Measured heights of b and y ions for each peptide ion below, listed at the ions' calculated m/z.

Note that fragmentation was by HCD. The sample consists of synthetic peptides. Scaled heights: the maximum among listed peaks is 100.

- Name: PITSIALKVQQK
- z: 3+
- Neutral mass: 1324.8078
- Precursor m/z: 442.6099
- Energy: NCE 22
No.	m/z	abundance	label
1	147.113	7	y1
2	211.144	17	b2
3	312.192	2	b3
4	315.700	3	y5++
5	372.242	3	y6++
6	399.224	1	b4
7	403.230	3	y3
8	407.761	4	y7++
9	502.298	7	y4
10	507.819	5	y9++
11	558.343	100	y10++
12	583.345	3	b6
13	614.885	21	y11++
14	630.393	6	y5
15	743.477	2	y6
16	814.515	2	y7

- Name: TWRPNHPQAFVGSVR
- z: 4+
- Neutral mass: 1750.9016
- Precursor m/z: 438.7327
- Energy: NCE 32
No.	m/z	abundance	label
1	175.119	17	y1
2	181.113	2	y3++
3	209.624	2	y4++
4	259.158	1	y5++
5	274.187	10	y2
6	288.134	1	b2
7	297.152	16	b7+++
8	328.169	3	b5++
9	339.839	3	b8+++
10	361.219	15	y3
11	363.518	1	b9+++
12	396.699	11	b6++
13	418.241	100	y4
14	444.235	6	b3
15	445.225	7	b7++
16	480.767	1	y9++
17	509.254	76	b8++
18	517.309	18	y5
19	544.773	77	b9++
20	618.307	16	b10++
21	655.331	4	b5
22	664.378	1	y6
23	735.415	1	y7
24	792.390	33	b6
25	1088.538	1	b9

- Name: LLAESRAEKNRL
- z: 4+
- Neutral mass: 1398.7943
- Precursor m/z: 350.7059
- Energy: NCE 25
No.	m/z	abundance	label
1	227.175	5	b2
2	265.674	1	y4++
3	288.203	1	y2
4	325.189	10	y8+++
5	368.204	3	y9+++
6	391.883	68	y10+++
7	402.246	5	y3
8	423.574	1	b11+++
9	429.577	22	y11+++
10	443.764	1	y7++
11	487.281	61	y8++
12	530.341	4	y4
13	551.802	99	y9++
14	587.320	100	y10++
15	659.383	1	y5
16	730.421	1	y6

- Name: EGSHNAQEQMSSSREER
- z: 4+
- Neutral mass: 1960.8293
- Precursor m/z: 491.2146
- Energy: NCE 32
No.	m/z	abundance	label
1	175.119	9	y1
2	187.071	3	b2
3	304.162	15	y2
4	338.672	2	y5++
5	382.188	13	y6++
6	425.704	63	y7++
7	433.204	2	y3
8	491.225	100	y8++
9	525.205	2	b5
10	555.254	56	y9++
11	596.242	8	b6
12	611.603	3	y16+++
13	619.775	56	y10++
14	683.804	4	y11++
15	719.323	2	y12++
16	724.301	4	b7
17	776.344	2	y13++
18	853.344	3	b8
19	981.402	2	b9

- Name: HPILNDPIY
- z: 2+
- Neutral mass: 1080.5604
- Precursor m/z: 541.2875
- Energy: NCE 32
No.	m/z	abundance	label
1	182.081	41	y1
2	235.119	14	b2
3	288.169	1	b5++
4	295.165	3	y2
5	345.682	8	b6++
6	348.203	8	b3
7	392.218	3	y3
8	394.208	21	b7++
9	461.287	7	b4
10	575.330	14	b5
11	690.357	100	b6
12	787.410	32	b7
13	900.494	14	b8

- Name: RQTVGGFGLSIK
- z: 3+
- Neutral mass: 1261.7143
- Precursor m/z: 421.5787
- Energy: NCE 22
No.	m/z	abundance	label
1	147.113	6	y1
2	193.611	4	b3++
3	230.660	1	y4++
4	243.145	7	b4++
5	259.171	2	y5++
6	260.197	3	y2
7	271.656	7	b5++
8	285.167	12	b2
9	300.167	3	b6++
10	332.705	29	y6++
11	347.229	12	y3
12	361.216	6	y7++
13	373.701	1	b7++
14	386.215	63	b3
15	389.727	10	y8++
16	402.212	2	b8++
17	439.261	1	y9++
18	460.313	9	y4
19	485.283	37	b4
20	517.334	78	y5
21	542.305	18	b5
22	599.326	43	b6
23	664.403	17	y6
24	721.424	16	y7
25	746.394	4	b7
26	778.446	100	y8
27	803.416	3	b8
28	877.514	1	y9

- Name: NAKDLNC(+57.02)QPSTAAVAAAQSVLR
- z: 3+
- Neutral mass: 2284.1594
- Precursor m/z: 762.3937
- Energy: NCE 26
No.	m/z	abundance	label
1	175.119	17	y1
2	288.203	11	y2
3	472.716	8	b8++
4	474.303	10	y4
5	602.362	22	y5
6	650.801	12	b12++
7	671.378	10	y14++
8	673.399	48	y6
9	686.320	26	b13++
10	735.854	15	b14++
11	744.436	59	y7
12	771.372	12	b15++
13	806.891	8	b16++
14	815.473	100	y8
15	816.367	8	b7
16	842.410	7	b17++
17	914.542	42	y9
18	944.425	31	b8
19	949.955	5	b19++
20	985.579	39	y10
21	1056.616	17	y11
22	1157.664	8	y12
23	1341.749	14	y14
24	1371.632	8	b13